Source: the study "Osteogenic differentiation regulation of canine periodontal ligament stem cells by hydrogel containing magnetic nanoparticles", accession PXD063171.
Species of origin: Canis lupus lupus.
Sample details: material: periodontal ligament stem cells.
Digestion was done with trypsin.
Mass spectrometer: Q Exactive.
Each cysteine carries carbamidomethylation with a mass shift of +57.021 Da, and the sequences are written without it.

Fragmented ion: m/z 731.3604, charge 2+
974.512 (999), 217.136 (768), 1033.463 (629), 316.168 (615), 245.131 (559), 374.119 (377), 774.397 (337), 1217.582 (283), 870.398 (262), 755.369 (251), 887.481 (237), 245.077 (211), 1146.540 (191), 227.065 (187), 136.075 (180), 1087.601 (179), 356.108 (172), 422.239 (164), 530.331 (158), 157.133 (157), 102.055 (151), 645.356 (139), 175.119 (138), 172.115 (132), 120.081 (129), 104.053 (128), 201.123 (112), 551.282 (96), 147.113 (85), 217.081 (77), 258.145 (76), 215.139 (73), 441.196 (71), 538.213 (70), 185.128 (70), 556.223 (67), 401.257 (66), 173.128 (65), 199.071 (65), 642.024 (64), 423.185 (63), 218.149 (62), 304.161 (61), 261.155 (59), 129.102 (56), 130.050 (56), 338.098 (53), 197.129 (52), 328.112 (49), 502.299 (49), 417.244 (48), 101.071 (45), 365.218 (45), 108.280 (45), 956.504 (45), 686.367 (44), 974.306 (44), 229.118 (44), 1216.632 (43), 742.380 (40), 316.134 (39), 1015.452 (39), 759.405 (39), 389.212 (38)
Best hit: MLAIYDGFEGFAK [high, 99%]
Modifications: none | Mass error: +3.6 ppm | Explained intensity: 51% | Bond coverage: 10 of 12 | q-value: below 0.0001 | Observed mass: 1460.706 Da | Residues whose order the peaks leave open: M1-L2, G7-F8
Matched peaks:
* 102.055 = immonium E
* 104.053 = immonium M
* 120.081 = immonium F
* 129.102 = y1-H2O
* 136.075 = immonium Y
* 147.113 = y1
* 157.133 = internal LA-CO
* 185.128 = internal LA
* 201.123 = y2-NH3
* 217.136 = a2
* 218.149 = y2
* 245.131 = b2
* 316.168 = b3
* 365.218 = y3
* 422.239 = y4
* 551.282 = y5
* 755.369 = y7
* 870.398 = y8
* 1015.452 = y9-H2O
* 1033.463 = y9
* 1146.540 = y10
* 1217.582 = y11